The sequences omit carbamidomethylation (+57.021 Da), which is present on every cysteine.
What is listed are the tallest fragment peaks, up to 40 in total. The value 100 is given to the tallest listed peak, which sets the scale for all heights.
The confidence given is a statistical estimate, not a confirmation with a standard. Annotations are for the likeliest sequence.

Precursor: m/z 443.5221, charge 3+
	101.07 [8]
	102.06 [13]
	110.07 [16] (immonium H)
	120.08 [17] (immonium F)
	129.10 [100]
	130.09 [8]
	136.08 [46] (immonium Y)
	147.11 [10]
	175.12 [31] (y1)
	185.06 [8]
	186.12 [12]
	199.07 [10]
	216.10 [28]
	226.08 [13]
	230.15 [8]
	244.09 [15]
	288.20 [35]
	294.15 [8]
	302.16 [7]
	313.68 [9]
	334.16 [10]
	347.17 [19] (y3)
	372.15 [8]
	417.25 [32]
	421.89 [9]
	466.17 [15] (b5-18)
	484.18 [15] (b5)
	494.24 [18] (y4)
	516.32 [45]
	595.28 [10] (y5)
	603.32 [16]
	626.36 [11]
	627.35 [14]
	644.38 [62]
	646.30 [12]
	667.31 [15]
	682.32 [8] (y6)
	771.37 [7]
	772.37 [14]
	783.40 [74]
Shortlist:
1) HSDGSYSTFGDR (very high)
Precursor error: +1.2 ppm | Bond coverage: 6 of 11

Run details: Digestion: trypsin. Measured on Q Exactive HF-X.